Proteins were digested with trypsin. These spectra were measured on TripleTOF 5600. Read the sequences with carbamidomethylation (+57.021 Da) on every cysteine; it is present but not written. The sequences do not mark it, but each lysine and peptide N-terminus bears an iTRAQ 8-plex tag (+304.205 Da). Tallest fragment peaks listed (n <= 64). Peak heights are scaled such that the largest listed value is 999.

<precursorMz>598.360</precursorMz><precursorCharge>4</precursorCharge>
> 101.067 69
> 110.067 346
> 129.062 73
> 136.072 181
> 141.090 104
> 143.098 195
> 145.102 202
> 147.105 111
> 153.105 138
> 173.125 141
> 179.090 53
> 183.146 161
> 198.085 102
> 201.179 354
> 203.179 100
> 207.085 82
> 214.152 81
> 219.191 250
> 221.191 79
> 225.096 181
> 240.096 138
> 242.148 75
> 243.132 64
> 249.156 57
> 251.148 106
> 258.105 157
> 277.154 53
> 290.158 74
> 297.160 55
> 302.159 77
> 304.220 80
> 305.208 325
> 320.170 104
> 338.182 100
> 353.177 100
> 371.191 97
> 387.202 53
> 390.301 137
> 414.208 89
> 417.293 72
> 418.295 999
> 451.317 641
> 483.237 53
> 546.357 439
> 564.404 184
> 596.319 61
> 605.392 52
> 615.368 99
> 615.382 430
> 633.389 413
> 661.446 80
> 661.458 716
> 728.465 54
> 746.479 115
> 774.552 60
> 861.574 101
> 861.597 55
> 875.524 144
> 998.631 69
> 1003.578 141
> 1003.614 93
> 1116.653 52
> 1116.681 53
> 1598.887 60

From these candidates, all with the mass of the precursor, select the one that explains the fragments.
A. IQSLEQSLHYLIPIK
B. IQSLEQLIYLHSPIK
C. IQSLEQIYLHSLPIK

Answer: C

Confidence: 0.99
Peak labels: IY internal (277.154) | LHS-H2O internal (320.170) | LHS internal (338.182) | LEQ internal (371.191) | a1 (390.301) | b1 (418.295) | y1 (451.317) | b2 (546.357) | y2 (564.404) | a3 (605.392) | b3-H2O (615.382) | b3 (633.389) | y3 (661.458) | b4-H2O (728.465) | b4 (746.479) | y4 (774.552) | y5 (861.574) | b5 (875.524) | y6 (998.631) | b6 (1003.578) | b7 (1116.653) | b11-H2O (1598.887)